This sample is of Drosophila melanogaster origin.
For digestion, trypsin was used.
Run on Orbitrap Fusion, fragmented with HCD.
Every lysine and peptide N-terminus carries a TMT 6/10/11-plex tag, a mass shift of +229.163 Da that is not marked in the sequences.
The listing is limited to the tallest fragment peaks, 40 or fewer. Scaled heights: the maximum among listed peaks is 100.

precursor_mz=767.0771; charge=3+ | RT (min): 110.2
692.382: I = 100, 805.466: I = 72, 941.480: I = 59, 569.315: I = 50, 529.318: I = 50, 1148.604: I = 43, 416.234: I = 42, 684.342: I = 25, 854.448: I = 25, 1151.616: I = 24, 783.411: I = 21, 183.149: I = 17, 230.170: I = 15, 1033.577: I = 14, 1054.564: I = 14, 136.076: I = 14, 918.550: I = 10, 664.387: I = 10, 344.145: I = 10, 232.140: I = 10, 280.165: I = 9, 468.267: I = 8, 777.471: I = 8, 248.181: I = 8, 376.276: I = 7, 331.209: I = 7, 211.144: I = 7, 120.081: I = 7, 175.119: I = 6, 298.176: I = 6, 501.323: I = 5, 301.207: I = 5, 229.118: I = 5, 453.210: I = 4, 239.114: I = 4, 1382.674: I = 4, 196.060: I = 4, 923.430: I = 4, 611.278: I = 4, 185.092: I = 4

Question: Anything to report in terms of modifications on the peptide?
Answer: None to report.

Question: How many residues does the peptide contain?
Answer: Residues: 19.

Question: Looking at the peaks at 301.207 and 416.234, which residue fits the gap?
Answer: The step is 115.027; aspartate (D) has residue mass 115.027 and matches it.

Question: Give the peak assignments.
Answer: immonium Y = 136.076, y1 = 175.119, int PL-CO = 183.149, int PL = 211.144, int DI = 229.118, intact tag = 230.170, y2 = 232.140, int TH = 239.114, int PLS-H2O = 280.165, int PLS = 298.176, b1 = 301.207, y3 = 331.209, int LDD = 344.145, b2 = 416.234, int VDTH = 453.210, y4 = 468.267, a3 = 501.323, b3 = 529.318, y5 = 569.315, a4 = 664.387, y6 = 684.342, b4 = 692.382, a5 = 777.471, y7 = 783.411, b5 = 805.466, y8 = 854.448, b6 = 918.550, y9 = 941.480, b7 = 1033.577, y10 = 1054.564, b8 = 1148.604, y11 = 1151.616

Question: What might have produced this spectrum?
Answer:
* ADIYLLDDPLSAVDTHVGR: 99%

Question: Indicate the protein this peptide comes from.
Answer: Multidrug resistance protein 5, isoform E (Mrp5, A0A0B4KGI0), residues 586 to 604; the same sequence is also encoded elsewhere (other genes: 1).

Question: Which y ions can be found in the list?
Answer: y1, y2, y3, y4, y5, y6, y7, y8, y9, y10 and y11.

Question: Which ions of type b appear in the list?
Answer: b1, b2, b3, b4, b5, b6, b7 and b8.

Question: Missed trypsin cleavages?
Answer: Zero.